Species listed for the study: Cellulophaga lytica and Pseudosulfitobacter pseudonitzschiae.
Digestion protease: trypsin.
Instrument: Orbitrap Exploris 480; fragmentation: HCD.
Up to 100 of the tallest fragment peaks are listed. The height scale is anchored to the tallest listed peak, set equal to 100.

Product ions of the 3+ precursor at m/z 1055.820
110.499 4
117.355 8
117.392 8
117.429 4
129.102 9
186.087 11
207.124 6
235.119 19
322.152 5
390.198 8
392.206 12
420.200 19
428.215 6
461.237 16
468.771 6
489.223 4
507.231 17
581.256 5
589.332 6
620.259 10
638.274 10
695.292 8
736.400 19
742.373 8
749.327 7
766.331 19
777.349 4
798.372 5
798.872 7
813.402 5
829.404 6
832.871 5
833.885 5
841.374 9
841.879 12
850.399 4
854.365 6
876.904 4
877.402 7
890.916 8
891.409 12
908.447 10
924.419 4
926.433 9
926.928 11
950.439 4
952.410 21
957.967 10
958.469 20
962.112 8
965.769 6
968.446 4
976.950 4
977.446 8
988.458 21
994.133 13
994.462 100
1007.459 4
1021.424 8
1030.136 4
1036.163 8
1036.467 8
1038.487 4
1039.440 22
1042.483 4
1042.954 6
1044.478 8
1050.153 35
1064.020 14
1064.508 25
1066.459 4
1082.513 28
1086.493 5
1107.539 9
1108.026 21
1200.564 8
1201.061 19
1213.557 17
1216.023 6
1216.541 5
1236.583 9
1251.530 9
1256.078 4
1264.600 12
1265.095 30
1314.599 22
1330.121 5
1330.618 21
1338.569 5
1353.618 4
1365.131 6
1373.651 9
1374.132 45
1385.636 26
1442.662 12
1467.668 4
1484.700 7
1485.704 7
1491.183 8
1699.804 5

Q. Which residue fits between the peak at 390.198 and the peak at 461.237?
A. The residue mass of alanine (A) is 71.037, which matches the gap of 71.039.

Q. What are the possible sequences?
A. ANPHSMGAWSPDSKSQVATMSSGDFKANEK - 99%

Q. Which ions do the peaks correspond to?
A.
parent-NH3+++: 1050.153
y24++ isotope: 1265.095
y10+: 1082.513
y13+: 1385.636
y10-H2O+: 1064.508
y12+: 1314.599
b10+: 1039.440
b9+: 952.410
y18++ isotope: 958.469
y22++ isotope: 1201.061
internal-PH: 235.119
y6+: 736.400
b8+: 766.331
b4+: 420.200
b5+: 507.231
y11+: 1213.557
y4+: 461.237
y20++: 1064.020
a4+: 392.206
y16-NH3++: 841.879
y8-NH3+: 891.409
y24++: 1264.600
b2+: 186.087
b18++ isotope: 926.928
y18++: 957.967
y8+: 908.447
b6-H2O+: 620.259
b6+: 638.274
y21++: 1107.539
b12+: 1251.530
y26++: 1373.651
b16++: 841.374
y1-H2O+: 129.102
b18++: 926.433
b10-H2O+: 1021.424
b17++: 890.916
b7+: 695.292
b19++ isotope: 977.446
y3+: 390.198
y22++: 1200.564
y14+ isotope: 1485.704
y14+: 1484.700
y15-NH3++ isotope: 798.872
internal-PDSK: 428.215
y5+: 589.332
internal-PH-CO: 207.124
y26-NH3++: 1365.131
b16-NH3++: 832.871
y15-NH3++: 798.372
y25++: 1330.121
b13+: 1338.569
y16+: 1699.804
internal-PHS: 322.152
a9+: 924.419
b19-NH3++: 968.446
b5-H2O+: 489.223
y14-NH3+: 1467.668
b20++: 1042.483
y16++: 850.399
y24-NH3++: 1256.078
b15++: 777.349
b19++: 976.950

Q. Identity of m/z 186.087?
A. It is b2+ at m/z 186.087: the first 2 residues (AN), charge 1+.